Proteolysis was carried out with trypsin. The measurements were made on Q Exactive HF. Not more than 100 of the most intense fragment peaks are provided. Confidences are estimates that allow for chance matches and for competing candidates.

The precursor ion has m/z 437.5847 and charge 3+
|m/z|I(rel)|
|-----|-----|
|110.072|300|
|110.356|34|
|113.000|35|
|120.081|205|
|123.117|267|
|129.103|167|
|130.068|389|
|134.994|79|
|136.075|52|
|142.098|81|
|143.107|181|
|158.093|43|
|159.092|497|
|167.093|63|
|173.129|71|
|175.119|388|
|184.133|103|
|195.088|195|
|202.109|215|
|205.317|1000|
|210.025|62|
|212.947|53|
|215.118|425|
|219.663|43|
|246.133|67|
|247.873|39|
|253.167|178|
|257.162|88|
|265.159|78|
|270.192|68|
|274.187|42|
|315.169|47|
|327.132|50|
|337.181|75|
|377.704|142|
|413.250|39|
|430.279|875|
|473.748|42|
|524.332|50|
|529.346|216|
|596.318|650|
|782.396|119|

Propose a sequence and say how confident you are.
1. IRPNDWVGVVR (confidence 99%)

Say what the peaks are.
y4+	430.28
b5+	596.32
immonium W	159.09
y1+	175.12
y5+	529.35
b2-NH3+	253.17
b6+	782.40
y2-NH3+	257.16
b2+	270.19
PND internal	327.13
y1-NH3+	158.09
y2+	274.19
y4-NH3+	413.25

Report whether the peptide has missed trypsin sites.
No missed cleavages.

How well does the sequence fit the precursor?
The m/z calculates to 437.5824, so the error is +5.2 ppm.